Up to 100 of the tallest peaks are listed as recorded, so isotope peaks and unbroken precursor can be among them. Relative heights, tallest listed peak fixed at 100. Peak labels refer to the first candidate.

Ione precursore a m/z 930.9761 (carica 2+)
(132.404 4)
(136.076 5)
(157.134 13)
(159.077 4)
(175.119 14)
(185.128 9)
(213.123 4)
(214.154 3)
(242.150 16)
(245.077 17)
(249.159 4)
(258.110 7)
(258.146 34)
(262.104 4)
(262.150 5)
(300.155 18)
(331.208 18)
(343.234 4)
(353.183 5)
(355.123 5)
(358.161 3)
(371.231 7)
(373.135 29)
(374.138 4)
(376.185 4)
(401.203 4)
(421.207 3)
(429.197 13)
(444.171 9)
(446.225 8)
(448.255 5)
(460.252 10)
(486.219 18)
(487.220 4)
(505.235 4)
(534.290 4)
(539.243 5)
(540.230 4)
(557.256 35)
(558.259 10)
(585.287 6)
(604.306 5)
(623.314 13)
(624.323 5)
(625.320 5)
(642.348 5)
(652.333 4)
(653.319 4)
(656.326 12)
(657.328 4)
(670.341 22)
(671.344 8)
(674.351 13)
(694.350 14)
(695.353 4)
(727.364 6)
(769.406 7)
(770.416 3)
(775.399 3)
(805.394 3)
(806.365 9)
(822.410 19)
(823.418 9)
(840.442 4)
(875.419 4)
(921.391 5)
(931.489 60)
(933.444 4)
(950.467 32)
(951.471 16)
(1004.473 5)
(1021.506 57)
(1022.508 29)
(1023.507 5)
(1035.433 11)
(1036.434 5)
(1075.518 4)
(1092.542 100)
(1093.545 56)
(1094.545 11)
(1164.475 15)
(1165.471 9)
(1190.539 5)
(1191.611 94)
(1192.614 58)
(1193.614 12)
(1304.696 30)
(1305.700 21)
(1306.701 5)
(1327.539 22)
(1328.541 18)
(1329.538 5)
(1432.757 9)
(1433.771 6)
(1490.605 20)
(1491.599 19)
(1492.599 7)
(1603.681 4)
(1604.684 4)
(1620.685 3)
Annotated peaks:
175.119 → y1 +R
331.208 → y3 +GV
460.252 → y4 +E
623.314 → y5 +Y
694.350 → y6 +A
822.410 → y7 +Q
950.467 → y8 +Q
1021.506 → y9 +A
1092.542 → y10 +A
1191.611 → y11 +V
1304.696 → y12 +I
1432.757 → y13 +Q
185.128 → b2 +AI
300.155 → b3 +D
429.197 → b4 +E
557.256 → b5 +Q
670.341 → b6 +I
769.406 → b7 +V
840.442 → b8 +A
933.444 → y8-NH3
1004.473 → y9-NH3
1075.518 → y10-NH3
539.243 → b5-H2O
540.230 → b5-NH3
652.333 → b6-H2O
653.319 → b6-NH3
157.134 → a2
401.203 → a4
642.348 → a6
214.154 → int QI-CO
242.150 → int QI
245.077 → int DE
258.110 → int EQ
355.123 → int DEQ-H2O
358.161 → int IDE
373.135 → int DEQ
486.219 → int IDEQ
136.076 → Imm-Y
374.138 → int DEQ 13C
487.220 → int IDEQ 13C
558.259 → b5 13C
624.323 → y5 13C
671.344 → b6 13C
695.353 → y6 13C
823.418 → y7 13C
951.471 → y8 13C
1022.508 → y9 13C
1023.507 → y9 13C2
1093.545 → y10 13C
1094.545 → y10 13C2
1192.614 → y11 13C
1193.614 → y11 13C2
1305.700 → y12 13C
1306.701 → y12 13C2
1433.771 → y13 13C
Proposed sequence: AIDEQIVAAQQAYEGVR
Probability correct: 99%
Not ruled out: n/a
Elemental formula: C80H129N23O28 | Monoisotopic mass: 1859.9377 Da | Mass error: -0.1 ppm | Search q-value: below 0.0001 | Protein's organism: Paracoccus denitrificans | Order not shown by the fragments: A1-I2, G15-V16
Further peaks fit a co-eluting peptide: TGVIYYENDSDVNESR, charge 2, m/z 930.91; its peaks: b2 159.077, b3 258.146, y2 262.150, b4 371.231, y4 505.235, b5 534.290, y5 604.306, y7 806.365, y8 921.391, y9 1035.433, y10 1164.475, y11 1327.539, y12 1490.605, y13 1603.681

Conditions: Sampled organism(s): Paracoccus denitrificans SD1. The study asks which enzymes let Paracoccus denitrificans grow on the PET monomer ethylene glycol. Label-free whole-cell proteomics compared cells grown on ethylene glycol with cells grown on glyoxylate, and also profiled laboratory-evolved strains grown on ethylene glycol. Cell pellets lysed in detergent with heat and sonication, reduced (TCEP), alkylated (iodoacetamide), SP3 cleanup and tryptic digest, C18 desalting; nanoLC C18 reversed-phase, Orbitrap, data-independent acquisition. Experimental condition: material: cells. Proteolysis: trypsin. For these measurements the instrument was Orbitrap Exploris 480 and fragmentation was done by HCD.